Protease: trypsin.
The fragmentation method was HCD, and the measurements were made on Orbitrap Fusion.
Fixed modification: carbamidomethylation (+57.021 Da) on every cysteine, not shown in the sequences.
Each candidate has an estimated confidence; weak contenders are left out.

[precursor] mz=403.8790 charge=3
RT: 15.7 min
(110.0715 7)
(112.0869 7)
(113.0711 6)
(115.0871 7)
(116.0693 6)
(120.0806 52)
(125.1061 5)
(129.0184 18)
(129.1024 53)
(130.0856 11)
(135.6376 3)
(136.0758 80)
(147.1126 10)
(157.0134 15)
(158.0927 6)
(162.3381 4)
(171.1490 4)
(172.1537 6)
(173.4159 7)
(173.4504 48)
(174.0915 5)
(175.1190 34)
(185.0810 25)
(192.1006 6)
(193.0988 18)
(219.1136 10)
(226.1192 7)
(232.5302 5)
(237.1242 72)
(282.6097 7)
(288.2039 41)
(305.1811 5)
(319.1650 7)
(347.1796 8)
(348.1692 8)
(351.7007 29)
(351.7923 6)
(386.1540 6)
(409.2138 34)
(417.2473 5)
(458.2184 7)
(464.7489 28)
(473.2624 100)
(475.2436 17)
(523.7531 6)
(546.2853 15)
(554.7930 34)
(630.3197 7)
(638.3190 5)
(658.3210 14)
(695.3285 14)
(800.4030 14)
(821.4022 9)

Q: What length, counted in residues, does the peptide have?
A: 9 residues long.

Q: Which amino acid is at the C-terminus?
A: Arginine (R)

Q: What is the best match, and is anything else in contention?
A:
1. TYKDREELR (99%)

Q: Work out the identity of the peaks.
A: y1 +R (175.12); y2 +L (288.20); y3 +E (417.25); y4 +E (546.29); y5(2+) +R (351.70); y6(2+) +D (409.21); y7(2+) +K (473.26); y8(2+) +Y (554.79); y1-NH3 (158.09); y6-NH3 (800.40); y7-NH3(2+) (464.75); a2 (237.12); imm. R-NH3 (112.09); imm. Y (136.08)

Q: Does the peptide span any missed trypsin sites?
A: Yes; the enzyme missed 2, after K3 and R5.

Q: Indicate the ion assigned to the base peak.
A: That's y7(2+) at m/z 473.2624, in other words the last 7 residues (KDREELR), charge 2+.

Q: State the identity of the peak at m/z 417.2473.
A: m/z: 417.2473 | Ion: y3 | Description: the last 3 residues (ELR), charge 1+